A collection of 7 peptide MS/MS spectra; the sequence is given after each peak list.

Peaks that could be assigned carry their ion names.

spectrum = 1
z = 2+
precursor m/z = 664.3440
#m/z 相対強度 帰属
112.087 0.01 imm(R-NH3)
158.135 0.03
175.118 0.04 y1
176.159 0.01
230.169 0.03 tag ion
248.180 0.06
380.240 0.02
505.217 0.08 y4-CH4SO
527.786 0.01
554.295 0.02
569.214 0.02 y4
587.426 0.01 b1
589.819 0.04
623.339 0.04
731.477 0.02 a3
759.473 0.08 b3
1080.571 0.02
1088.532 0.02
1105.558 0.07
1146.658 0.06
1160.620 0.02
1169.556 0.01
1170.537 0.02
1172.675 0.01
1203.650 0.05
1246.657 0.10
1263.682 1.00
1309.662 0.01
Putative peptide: [+229.1629]-K[+229.1629]GDM[+15.9949]C[+57.0215]SR
Match probability: 90%

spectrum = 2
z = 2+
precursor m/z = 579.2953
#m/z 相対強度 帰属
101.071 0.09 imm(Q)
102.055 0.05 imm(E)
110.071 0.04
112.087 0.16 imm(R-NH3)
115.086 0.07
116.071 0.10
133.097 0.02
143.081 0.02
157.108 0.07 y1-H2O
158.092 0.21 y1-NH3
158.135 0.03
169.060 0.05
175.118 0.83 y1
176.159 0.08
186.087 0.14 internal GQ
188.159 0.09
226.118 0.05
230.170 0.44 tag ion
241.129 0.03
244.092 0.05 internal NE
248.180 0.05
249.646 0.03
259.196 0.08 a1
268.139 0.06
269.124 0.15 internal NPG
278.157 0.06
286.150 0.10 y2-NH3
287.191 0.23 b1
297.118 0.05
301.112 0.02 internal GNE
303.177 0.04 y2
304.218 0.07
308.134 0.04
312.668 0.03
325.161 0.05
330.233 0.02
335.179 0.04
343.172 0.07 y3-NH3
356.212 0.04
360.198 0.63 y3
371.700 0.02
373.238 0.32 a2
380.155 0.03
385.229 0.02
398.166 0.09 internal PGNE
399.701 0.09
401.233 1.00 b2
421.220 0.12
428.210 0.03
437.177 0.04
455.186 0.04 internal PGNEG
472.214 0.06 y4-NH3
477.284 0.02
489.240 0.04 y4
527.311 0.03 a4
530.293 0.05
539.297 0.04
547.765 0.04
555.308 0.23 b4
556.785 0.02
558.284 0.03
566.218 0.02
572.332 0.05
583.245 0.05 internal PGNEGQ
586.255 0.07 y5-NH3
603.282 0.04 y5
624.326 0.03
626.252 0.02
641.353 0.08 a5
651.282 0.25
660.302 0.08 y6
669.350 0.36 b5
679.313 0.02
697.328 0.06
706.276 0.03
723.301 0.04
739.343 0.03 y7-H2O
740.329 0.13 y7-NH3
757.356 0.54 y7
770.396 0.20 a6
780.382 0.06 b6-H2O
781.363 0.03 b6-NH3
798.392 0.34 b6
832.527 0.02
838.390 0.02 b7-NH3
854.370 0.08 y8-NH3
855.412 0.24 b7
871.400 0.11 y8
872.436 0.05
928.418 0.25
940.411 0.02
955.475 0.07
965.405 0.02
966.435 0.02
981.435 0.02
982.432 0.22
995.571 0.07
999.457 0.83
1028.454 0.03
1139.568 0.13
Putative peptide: [+229.1629]-GNPGNEGQR
Match probability: 99%

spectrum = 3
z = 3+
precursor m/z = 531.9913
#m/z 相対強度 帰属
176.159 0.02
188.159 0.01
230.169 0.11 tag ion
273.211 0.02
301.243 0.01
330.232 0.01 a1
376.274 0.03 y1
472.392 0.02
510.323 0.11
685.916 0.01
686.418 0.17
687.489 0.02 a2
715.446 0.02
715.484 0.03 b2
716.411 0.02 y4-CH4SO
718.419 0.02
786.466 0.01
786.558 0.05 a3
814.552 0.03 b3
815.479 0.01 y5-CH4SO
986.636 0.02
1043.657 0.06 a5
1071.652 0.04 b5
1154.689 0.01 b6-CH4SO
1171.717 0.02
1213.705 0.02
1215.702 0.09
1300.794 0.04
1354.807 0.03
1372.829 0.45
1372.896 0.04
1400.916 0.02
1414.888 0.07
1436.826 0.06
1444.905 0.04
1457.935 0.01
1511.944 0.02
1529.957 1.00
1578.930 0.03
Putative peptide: [+229.1629]-QK[+229.1629]VEQM[+15.9949]K[+229.1629]
Match probability: 90%

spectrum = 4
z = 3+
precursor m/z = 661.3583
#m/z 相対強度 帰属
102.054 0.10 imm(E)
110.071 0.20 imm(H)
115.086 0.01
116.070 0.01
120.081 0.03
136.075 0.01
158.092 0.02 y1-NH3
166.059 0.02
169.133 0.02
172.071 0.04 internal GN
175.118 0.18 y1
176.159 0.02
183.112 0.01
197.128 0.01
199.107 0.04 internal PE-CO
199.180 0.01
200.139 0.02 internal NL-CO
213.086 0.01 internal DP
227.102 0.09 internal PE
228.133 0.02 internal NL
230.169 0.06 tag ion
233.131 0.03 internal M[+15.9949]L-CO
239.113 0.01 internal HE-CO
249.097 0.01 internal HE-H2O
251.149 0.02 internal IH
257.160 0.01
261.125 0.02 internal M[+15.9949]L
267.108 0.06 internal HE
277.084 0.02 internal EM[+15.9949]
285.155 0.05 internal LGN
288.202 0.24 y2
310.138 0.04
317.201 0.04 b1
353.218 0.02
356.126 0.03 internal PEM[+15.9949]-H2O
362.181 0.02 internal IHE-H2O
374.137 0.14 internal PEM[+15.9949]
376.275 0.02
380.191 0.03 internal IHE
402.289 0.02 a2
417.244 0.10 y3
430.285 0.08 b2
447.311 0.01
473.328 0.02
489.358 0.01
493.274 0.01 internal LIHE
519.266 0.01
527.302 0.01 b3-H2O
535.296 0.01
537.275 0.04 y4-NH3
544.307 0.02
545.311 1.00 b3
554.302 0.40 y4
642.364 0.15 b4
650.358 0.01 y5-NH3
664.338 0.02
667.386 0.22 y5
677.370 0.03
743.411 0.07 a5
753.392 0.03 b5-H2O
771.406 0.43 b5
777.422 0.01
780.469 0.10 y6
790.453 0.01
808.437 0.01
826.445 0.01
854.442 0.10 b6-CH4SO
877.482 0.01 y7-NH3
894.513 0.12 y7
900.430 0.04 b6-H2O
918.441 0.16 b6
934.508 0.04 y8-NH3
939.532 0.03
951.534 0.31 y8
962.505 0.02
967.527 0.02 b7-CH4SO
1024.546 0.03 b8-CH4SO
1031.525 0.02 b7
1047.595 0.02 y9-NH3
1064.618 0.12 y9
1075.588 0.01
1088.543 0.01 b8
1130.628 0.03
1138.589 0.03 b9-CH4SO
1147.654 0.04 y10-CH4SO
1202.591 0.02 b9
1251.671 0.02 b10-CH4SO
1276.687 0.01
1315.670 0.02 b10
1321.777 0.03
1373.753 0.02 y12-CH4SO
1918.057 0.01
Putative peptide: [+229.1629]-SLDPEM[+15.9949]LGNLIHEIR
Match probability: 99%

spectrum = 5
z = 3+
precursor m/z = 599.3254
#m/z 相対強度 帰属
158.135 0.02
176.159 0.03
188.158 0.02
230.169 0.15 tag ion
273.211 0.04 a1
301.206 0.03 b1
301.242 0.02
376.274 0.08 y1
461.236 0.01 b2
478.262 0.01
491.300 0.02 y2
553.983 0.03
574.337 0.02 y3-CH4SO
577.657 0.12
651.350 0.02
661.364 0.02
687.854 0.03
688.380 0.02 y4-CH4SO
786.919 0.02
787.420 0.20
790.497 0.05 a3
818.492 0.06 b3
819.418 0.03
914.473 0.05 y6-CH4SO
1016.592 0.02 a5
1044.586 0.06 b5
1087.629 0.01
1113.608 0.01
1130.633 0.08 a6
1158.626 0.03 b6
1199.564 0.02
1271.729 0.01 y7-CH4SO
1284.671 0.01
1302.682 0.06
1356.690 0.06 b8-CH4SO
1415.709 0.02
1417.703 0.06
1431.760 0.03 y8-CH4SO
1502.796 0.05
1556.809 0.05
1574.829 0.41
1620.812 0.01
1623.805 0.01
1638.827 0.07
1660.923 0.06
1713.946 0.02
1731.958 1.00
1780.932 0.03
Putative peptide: [+229.1629]-AC[+57.0215]K[+229.1629]PENM[+15.9949]DK[+229.1629]
Match probability: 90%

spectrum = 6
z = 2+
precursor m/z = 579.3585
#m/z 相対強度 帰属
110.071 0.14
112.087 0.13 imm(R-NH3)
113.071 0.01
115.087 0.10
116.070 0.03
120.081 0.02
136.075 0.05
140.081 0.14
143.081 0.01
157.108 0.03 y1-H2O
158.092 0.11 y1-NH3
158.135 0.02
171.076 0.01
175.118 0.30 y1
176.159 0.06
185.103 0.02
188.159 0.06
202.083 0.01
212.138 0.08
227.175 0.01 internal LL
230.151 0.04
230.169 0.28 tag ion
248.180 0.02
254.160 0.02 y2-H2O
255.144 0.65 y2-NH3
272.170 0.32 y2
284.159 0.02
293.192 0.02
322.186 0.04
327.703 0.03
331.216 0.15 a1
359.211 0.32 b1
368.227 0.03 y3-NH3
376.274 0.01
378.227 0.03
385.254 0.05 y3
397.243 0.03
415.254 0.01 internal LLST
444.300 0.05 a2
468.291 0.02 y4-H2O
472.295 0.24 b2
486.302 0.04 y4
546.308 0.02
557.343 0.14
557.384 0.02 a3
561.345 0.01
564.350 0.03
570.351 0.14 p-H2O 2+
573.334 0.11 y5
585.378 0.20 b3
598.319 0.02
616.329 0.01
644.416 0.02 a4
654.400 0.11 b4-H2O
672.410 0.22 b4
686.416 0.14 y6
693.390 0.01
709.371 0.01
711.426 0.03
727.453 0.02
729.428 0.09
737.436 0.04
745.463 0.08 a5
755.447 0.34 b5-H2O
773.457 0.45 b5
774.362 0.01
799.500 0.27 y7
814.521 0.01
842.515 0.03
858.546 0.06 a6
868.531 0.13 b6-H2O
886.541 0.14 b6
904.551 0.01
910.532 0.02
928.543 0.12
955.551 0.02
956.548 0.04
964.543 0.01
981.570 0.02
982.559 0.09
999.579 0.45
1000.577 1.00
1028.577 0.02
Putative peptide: [+229.1629]-ELLSTIPR
Match probability: 99%

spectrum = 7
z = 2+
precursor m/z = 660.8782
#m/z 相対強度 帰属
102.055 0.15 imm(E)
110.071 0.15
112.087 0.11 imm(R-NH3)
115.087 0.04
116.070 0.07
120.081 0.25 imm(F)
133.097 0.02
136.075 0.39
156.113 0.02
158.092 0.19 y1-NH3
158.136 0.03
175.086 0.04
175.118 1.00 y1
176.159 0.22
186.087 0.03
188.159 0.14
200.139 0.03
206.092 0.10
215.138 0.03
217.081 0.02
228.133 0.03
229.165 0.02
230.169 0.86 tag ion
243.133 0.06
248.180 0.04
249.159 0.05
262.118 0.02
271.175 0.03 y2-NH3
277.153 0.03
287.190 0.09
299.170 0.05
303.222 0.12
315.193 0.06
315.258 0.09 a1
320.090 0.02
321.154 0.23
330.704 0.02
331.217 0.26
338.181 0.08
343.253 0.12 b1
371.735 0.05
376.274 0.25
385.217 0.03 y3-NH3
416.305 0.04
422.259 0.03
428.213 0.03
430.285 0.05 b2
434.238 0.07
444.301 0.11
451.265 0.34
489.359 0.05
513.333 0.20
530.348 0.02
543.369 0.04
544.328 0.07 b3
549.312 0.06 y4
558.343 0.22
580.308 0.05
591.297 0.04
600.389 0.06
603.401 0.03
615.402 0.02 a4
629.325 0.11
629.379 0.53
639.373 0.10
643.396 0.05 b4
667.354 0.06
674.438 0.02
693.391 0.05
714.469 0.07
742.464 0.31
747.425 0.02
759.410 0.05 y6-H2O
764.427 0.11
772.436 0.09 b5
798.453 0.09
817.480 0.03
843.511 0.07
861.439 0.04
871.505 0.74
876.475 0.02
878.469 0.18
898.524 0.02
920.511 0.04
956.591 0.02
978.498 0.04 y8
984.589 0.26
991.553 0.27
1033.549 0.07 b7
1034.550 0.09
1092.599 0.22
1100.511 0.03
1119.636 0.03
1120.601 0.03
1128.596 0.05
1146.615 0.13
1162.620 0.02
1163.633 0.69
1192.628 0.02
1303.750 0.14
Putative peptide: [+229.1629]-LSNVEFNIR
Match probability: 99%

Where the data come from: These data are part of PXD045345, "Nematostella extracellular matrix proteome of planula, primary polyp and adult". The sample under study is from Nematostella vectensis. Cleavage enzyme: trypsin. The data come from Q Exactive.